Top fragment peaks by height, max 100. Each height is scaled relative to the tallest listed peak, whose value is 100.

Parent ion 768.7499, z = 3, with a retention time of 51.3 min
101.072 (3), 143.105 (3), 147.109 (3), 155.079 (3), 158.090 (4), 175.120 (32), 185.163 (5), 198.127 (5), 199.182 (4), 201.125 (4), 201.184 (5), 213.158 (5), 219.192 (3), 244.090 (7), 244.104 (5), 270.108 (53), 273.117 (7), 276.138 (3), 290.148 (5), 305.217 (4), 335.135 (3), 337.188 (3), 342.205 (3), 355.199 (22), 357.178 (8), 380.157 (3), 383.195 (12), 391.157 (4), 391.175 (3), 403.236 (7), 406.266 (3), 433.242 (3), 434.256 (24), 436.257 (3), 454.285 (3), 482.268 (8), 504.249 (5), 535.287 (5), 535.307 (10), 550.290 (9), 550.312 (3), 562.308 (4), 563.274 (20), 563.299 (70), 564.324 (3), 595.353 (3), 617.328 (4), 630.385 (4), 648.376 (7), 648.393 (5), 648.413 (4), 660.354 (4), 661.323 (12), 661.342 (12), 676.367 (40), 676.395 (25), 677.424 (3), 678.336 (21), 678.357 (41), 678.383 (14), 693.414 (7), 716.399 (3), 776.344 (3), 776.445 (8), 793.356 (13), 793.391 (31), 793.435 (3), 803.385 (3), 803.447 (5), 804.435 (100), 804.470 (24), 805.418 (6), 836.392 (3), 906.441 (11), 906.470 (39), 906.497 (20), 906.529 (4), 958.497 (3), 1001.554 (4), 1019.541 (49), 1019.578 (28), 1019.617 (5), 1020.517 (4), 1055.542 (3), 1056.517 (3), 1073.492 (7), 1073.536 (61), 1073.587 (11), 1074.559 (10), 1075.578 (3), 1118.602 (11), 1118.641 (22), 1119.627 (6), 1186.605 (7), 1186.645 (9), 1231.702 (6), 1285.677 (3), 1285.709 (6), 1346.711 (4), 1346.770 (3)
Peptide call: [iTRAQ8plex]-EEIQPGDIVIIDQFIDR, probability 0.99
PTMs: an iTRAQ 8-plex tag on the N-terminus; Calculated mass: 2303.2316 Da; Precursor mass error: -1.6 ppm; From protein: S-methyl-5'-thioadenosine phosphorylase (MTAP, A0ABI7Y5T0); Residues: 100-116; Observed mass: 2303.228 Da
Peaks accounted for:
101.072 imm. Q
158.090 y1-17
175.120 y1
270.108 int(PGD)
273.117 y2-17
290.148 y2
342.205 int(IID)
357.178 int(IDQ)
383.195 int(PGDI)
403.236 y3
406.266 a1
434.256 b1
504.249 int(IDQF)
535.307 a2
550.290 y4
563.299 b2
648.393 a3
660.354 y5-18
661.323 y5-17
676.395 b3
678.357 y5
776.344 y6-17
776.445 a4
793.391 y6
804.435 b4
906.470 y7
958.497 b6
1001.554 y8-18
1019.541 y8
1055.542 b7-18
1056.517 b7-17
1073.536 b7
1118.602 y9
1186.645 b8
1231.702 y10
1285.709 b9
1346.711 y11

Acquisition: The sample was sourced from Felis catus. Conditions of this sample: time: 7 days post-infection. Proteins were digested with trypsin. The measurements were made on TripleTOF 5600.